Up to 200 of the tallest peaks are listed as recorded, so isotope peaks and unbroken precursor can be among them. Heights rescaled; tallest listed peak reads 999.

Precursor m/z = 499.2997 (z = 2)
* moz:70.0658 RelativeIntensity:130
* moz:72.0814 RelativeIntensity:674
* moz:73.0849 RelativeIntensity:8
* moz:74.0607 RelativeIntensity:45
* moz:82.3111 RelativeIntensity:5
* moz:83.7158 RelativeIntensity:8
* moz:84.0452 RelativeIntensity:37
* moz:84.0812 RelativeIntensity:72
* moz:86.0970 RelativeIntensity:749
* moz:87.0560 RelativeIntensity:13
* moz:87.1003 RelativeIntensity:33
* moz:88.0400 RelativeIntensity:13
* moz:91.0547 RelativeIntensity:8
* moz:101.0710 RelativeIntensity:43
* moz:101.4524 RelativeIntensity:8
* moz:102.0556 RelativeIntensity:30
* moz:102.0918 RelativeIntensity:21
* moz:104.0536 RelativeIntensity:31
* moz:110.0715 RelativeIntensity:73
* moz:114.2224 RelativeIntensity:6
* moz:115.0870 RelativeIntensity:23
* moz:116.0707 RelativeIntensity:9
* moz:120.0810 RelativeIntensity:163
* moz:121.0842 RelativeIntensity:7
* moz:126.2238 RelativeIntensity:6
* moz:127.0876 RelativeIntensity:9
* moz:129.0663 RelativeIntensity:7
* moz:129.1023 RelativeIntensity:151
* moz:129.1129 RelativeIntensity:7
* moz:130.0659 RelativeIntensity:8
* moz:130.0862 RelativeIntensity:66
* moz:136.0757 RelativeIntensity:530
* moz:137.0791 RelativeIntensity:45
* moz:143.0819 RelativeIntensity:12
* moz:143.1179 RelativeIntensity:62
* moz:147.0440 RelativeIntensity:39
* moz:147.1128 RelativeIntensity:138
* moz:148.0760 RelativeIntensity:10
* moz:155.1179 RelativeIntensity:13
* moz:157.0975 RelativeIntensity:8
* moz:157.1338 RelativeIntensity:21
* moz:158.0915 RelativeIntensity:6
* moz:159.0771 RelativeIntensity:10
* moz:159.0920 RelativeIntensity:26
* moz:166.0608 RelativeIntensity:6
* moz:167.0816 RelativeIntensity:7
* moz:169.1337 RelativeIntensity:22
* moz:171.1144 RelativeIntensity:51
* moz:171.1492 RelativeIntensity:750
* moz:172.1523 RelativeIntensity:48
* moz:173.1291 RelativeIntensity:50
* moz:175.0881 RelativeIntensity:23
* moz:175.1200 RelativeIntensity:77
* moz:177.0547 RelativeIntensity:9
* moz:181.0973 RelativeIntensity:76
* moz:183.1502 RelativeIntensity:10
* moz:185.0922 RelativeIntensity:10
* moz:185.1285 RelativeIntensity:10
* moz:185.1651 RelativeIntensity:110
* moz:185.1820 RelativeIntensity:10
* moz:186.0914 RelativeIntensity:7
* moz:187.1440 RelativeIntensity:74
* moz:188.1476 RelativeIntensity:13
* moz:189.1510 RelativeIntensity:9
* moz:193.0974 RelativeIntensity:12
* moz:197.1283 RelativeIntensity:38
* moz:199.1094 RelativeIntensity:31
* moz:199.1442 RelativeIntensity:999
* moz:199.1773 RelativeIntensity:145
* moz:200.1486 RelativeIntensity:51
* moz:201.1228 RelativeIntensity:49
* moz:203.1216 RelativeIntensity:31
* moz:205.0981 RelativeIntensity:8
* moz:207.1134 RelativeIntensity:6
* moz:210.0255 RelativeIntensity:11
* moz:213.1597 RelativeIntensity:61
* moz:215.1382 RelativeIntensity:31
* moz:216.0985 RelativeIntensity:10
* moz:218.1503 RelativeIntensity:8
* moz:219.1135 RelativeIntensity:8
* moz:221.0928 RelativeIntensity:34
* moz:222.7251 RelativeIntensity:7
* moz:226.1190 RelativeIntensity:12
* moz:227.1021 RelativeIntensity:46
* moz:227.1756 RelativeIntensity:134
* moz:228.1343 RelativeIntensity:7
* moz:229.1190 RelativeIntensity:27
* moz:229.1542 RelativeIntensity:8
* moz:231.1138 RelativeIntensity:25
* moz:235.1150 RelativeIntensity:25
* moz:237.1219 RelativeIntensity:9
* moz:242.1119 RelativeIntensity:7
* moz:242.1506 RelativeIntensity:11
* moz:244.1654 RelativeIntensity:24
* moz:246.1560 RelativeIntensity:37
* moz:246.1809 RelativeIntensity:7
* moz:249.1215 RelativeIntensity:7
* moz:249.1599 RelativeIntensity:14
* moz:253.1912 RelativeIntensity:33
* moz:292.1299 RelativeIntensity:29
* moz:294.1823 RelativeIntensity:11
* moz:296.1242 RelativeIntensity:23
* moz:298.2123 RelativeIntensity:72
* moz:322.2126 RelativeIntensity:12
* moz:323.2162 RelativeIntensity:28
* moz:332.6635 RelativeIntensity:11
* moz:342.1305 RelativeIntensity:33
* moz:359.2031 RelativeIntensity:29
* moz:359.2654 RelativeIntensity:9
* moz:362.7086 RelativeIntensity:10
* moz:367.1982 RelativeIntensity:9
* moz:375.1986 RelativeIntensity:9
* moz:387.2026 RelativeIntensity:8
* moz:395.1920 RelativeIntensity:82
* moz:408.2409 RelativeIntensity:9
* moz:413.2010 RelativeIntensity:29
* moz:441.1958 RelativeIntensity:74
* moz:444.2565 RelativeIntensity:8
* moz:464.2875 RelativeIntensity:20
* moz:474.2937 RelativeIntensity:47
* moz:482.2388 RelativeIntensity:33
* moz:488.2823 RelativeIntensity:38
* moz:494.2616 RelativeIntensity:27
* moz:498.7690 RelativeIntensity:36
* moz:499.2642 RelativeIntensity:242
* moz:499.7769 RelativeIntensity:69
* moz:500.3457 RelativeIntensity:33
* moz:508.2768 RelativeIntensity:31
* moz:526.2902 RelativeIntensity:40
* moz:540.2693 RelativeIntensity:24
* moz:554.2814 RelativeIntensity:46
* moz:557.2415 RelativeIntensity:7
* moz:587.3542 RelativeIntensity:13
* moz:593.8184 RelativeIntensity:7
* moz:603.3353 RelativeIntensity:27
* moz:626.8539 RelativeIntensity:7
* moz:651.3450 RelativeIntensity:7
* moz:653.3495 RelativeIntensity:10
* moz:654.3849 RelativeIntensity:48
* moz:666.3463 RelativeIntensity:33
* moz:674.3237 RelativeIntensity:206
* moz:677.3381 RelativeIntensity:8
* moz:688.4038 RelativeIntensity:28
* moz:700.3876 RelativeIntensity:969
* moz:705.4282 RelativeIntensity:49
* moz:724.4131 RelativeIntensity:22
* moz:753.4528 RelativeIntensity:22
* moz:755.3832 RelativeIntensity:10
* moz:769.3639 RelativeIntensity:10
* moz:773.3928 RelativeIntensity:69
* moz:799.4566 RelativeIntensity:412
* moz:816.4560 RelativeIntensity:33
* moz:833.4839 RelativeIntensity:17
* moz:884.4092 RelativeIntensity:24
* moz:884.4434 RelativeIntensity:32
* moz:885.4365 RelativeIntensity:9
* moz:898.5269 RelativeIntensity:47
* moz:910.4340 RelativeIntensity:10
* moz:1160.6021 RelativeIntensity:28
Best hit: VVVPES(fo)VLK (probable)
Theoretical neutral mass: 996.5855 Da | Explained intensity: 60% | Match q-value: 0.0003 | Precursor neutral mass: 996.585 Da | Stretches of unproven order: V7-L8
Marked peaks:
ion	m/z
y1+	147.1128
y3+	359.2654
y4+	474.2937
y5+	603.3353
y6+	700.3876
y7+	799.4566
y8+	898.5269
b2+	199.1442
b3+	298.2123
y1-H2O+	129.1023
y1-NH3+	130.0862
b8-H2O+	833.4839
a2+	171.1492
internal VP-CO	169.1337
internal VL-CO	185.1651
internal VP	197.1283
internal PE-CO	199.1094
internal VL	213.1597
internal PE	227.1021
internal PES(fo)	342.1305
internal VPES(fo)	441.1958
internal PES(fo)VL	554.2814
P immonium	70.0658
V immonium	72.0814
E-H2O immonium	84.0452
K-NH3 immonium	84.0812
L/I immonium	86.0970
E immonium	102.0556
V immonium M+1	73.0849
L/I immonium M+1	87.1003
a2+ M+1	172.1523
b2+ M+1	200.1486

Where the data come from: Biological source: Arabidopsis thaliana. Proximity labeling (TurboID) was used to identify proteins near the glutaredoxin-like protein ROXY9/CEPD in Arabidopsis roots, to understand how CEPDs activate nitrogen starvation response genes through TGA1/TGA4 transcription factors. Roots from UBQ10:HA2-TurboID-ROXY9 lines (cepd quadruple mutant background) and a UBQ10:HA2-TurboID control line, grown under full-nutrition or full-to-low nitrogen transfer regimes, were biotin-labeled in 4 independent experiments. Experimental condition: strain: Col-0; material: root; treatment: biotin 150 µM, 1 h; extract: streptavidin pull-down of biotinylated proteins. Protease: trypsin. Recorded on Q Exactive HF. Processing: isotope clusters collapsed and converted to charge 1; other peaks left as measured.